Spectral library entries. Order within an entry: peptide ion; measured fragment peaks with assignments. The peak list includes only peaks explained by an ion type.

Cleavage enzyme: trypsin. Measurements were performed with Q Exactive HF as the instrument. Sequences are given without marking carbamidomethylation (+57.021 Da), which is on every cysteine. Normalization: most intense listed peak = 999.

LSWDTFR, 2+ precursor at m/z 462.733
BEGIN PEAKS
m/z 86.097 I 999 imm(L/I)
m/z 120.081 I 286 imm(F)
m/z 159.092 I 95 imm(W)
m/z 173.128 I 90 a2
m/z 175.119 I 91 y1
m/z 201.123 I 63 b2
m/z 354.161 I 30 y5-NH3^2
m/z 423.234 I 37 y3
m/z 538.262 I 43 y4
m/z 724.341 I 38 y5
m/z 811.373 I 42 y6
END PEAKS
Posterior probability: 0.98

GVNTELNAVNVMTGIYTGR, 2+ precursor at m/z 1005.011
BEGIN PEAKS
m/z 171.112 I 64 internal AV
m/z 198.087 I 177 internal NT-H2O
m/z 216.098 I 243 internal NT
m/z 232.140 I 148 y2
m/z 271.139 I 229 b3
m/z 327.130 I 115 internal NTE-H2O
m/z 333.187 I 166 y3
m/z 345.140 I 151 internal NTE
m/z 354.177 I 143 b4-H2O
m/z 372.188 I 160 b4
m/z 483.219 I 213 b5-H2O
m/z 496.250 I 506 y4
m/z 501.228 I 52 b5
m/z 596.305 I 172 b6-H2O
m/z 614.312 I 54 b6
m/z 666.356 I 355 y6
m/z 711.329 I 121 b7-NH3
m/z 749.387 I 229 y7-H2O
m/z 767.404 I 348 y7
m/z 782.366 I 150 b8-NH3
m/z 799.395 I 144 b8
m/z 898.444 I 596 y8
m/z 997.514 I 275 y9
m/z 1210.625 I 725 y11
m/z 1281.661 I 528 y12
m/z 1395.707 I 999 y13
m/z 1508.791 I 581 y14
m/z 1620.807 I 138 y15-NH3
m/z 1637.825 I 231 y15
END PEAKS
Posterior probability: 0.99

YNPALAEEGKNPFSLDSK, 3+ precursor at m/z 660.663
BEGIN PEAKS
m/z 136.076 I 999 imm(Y)
m/z 147.113 I 153 y1
m/z 250.118 I 71 a2
m/z 261.087 I 156 b2-NH3
m/z 278.113 I 224 b2
m/z 282.181 I 98 internal PAL
m/z 349.172 I 71 y3
m/z 353.217 I 74 internal PALA
m/z 358.139 I 36 b3-NH3
m/z 397.209 I 36 y7^2
m/z 429.177 I 55 b4-NH3
m/z 454.229 I 33 y8^2
m/z 462.256 I 34 y4
m/z 482.261 I 48 internal PALAE
m/z 549.287 I 65 y5
m/z 560.271 I 42 internal PFSLD
m/z 568.293 I 62 y16^3
m/z 611.306 I 44 y11^2
m/z 711.348 I 110 y13^2
m/z 767.890 I 93 y14^2
m/z 793.409 I 198 y7
m/z 803.409 I 46 y15^2
m/z 803.911 I 54 y15^2+i
m/z 851.936 I 311 y16^2
m/z 907.453 I 97 y8
m/z 1092.569 I 52 y10
m/z 1221.614 I 40 y11
m/z 1350.654 I 56 y12
m/z 1421.688 I 51 y13
END PEAKS
Posterior probability: 0.99

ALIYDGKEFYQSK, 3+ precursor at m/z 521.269
BEGIN PEAKS
m/z 120.081 I 380 imm(F)
m/z 129.102 I 807 y1-H2O
m/z 136.076 I 997 imm(Y)
m/z 147.113 I 314 y1
m/z 157.134 I 999 a2
m/z 185.128 I 409 b2
m/z 199.180 I 186 internal LI-CO
m/z 227.175 I 79 internal LI
m/z 234.145 I 233 y2
m/z 249.160 I 368 internal IY-CO
m/z 277.154 I 83 internal IY
m/z 292.129 I 58 internal YQ
m/z 344.193 I 37 y3-H2O
m/z 345.177 I 68 y3-NH3
m/z 362.203 I 69 y3
m/z 392.182 I 41 internal IYD
m/z 493.751 I 239 y8^2
m/z 525.267 I 115 y4
m/z 551.264 I 206 y9^2
m/z 623.791 I 88 y10-H2O^2
m/z 632.796 I 424 y10^2
m/z 672.335 I 149 y5
m/z 689.338 I 173 y11^2
m/z 689.839 I 231 y11^2+i
m/z 783.369 I 19 y6-H2O
m/z 801.377 I 206 y6
m/z 986.494 I 138 y8
m/z 1083.509 I 36 y9-H2O
m/z 1101.522 I 211 y9
m/z 1264.582 I 62 y10
END PEAKS
Posterior probability: 0.99

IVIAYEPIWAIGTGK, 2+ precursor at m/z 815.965
BEGIN PEAKS
m/z 129.102 I 200 y1-H2O
m/z 136.076 I 371 imm(Y)
m/z 159.092 I 182 imm(W)
m/z 183.149 I 126 internal PI-CO
m/z 185.165 I 643 a2
m/z 204.134 I 76 y2
m/z 211.144 I 83 internal PI
m/z 213.160 I 999 b2
m/z 235.108 I 86 internal AY
m/z 284.196 I 112 internal VIA
m/z 293.113 I 123 internal YE
m/z 305.182 I 53 y3
m/z 326.244 I 289 b3
m/z 348.191 I 128 internal IAY
m/z 362.203 I 219 y4
m/z 397.280 I 139 b4
m/z 447.260 I 52 internal VIAY
m/z 468.260 I 203 internal PIWA
m/z 471.774 I 27 y9^2
m/z 475.286 I 170 y5
m/z 546.325 I 141 y6
m/z 581.344 I 65 internal PIWAI
m/z 689.384 I 23 b6
m/z 732.404 I 155 y7
m/z 924.532 I 27 y9-H2O
m/z 942.540 I 659 y9
m/z 1053.572 I 57 y10-H2O
m/z 1071.585 I 132 y10
m/z 1234.649 I 228 y11
m/z 1305.683 I 242 y12
m/z 1418.769 I 116 y13
END PEAKS
Posterior probability: 0.85
Could also be: IVLAYEPIWAIGTGK [0.15]